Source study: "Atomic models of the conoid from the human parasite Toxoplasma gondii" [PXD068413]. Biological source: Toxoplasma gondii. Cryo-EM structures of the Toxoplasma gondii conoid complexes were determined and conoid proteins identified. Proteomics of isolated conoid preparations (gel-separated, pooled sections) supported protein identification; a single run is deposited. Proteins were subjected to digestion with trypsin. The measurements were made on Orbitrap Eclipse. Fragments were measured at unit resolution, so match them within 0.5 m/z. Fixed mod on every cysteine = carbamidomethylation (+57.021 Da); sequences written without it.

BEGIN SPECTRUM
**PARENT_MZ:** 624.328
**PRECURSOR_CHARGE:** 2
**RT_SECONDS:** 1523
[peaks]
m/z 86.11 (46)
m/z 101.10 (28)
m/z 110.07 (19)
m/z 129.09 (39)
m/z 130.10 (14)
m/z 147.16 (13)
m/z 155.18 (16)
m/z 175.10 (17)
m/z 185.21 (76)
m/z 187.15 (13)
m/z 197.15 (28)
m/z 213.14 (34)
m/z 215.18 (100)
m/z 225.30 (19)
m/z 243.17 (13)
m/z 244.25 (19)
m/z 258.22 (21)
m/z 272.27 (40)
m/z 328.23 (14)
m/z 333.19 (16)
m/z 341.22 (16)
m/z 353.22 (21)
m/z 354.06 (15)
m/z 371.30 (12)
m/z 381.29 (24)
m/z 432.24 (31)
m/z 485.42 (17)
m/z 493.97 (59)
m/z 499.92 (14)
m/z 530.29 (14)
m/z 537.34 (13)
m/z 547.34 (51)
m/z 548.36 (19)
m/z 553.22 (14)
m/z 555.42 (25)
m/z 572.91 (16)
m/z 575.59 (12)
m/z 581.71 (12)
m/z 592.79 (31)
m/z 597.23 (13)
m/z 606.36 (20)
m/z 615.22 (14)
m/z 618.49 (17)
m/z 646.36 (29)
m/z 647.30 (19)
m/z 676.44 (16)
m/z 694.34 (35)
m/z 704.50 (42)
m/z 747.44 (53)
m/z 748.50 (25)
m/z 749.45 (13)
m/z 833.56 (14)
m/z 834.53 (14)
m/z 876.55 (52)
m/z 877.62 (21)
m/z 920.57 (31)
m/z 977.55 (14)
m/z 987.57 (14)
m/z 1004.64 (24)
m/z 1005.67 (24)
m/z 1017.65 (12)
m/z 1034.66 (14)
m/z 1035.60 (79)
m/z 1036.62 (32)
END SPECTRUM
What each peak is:
ion	m/z
y1	147.16
a2	185.21
b2	213.14
b3	328.23
y3	333.19
y4	432.24
y7	704.50
y8	833.56
y9	920.57
y10	1035.60
y10 M+1	1036.62
Candidate peptides:
* LVDSEGTNVSVK | very strong
Mods: none
Calculated monoisotopic mass: 1246.6405 Da
Intensity explained: 23%
Bond coverage: 7 of 11
Source protein: K Homology domain-containing protein (TGME49_271250, S8F1K3)
Protein positions: 316-327
Taxon: Toxoplasma gondii
Observed mass: 1246.641 Da
Order not fixed by the main ion series: L1-V2, G6-N8, S10-V11